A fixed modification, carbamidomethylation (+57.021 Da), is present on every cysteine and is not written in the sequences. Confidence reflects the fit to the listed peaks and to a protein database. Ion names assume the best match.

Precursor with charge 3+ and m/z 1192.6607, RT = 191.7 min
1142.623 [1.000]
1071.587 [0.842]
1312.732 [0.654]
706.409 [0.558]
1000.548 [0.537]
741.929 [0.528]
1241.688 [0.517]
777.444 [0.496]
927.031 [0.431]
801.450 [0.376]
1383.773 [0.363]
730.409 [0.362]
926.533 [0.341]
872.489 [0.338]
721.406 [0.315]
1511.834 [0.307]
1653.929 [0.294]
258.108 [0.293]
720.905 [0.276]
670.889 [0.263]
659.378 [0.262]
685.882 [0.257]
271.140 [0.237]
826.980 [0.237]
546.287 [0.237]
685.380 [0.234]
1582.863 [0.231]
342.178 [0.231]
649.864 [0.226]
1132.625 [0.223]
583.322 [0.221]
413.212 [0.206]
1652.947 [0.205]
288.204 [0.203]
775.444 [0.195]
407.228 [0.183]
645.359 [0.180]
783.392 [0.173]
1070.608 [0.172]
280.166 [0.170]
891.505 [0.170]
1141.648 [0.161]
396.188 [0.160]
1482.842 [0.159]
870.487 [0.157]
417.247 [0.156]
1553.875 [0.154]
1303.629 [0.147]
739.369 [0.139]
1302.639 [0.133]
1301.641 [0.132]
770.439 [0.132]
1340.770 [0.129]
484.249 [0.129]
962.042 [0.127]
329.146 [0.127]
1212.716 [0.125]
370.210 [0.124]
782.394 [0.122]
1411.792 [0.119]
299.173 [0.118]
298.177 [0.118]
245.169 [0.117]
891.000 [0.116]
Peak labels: 288.204 y2, 417.247 y3, 546.287 y4, 659.378 y5, 730.409 y6, 801.450 y7, 1000.548 y9, 1071.587 y10, 1142.623 y11, 1241.688 y12, 1312.732 y13, 1383.773 y14, 1511.834 y15, 1582.863 y16, 775.444 b8, 872.489 b9, 1212.716 b13, 1340.770 b14, 670.889 b14++, 1411.792 b15, 706.409 b15++, 1482.842 b16, 741.929 b16++, 1553.875 b17, 777.444 b17++, 1652.947 b18, 826.980 b18++, 891.000 b19++, 926.533 b20++, 962.042 b21++, 1132.625 b25++, 271.140 internal-AAQ, 299.173 internal-AVQ, 342.178 internal-AAQA, 370.210 internal-VAAQ, 891.505 b19++ isotope, 927.031 b20++ isotope
Assignment: LPVSLAGHPVVAAQAAAVQAAAAQAAVAAQAAALEQ[+0.9840]LR
ID confidence: strong
Runners-up: none
Chemical formula: C157H263N47O48
Calculated monoisotopic mass: 3574.9584 Da
Matched intensity: 70%
Backbone bonds with an ion: 25 of 37
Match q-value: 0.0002
From protein: AT-rich interactive domain-containing protein 3A (ARID3A, Q99856)
Location: 413-450
Residues the ladder does not order: L1-H8, V10-A13, Q30-A31, L37-R38

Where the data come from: Digested with trypsin. Instrument: Q Exactive HF; fragmentation: HCD.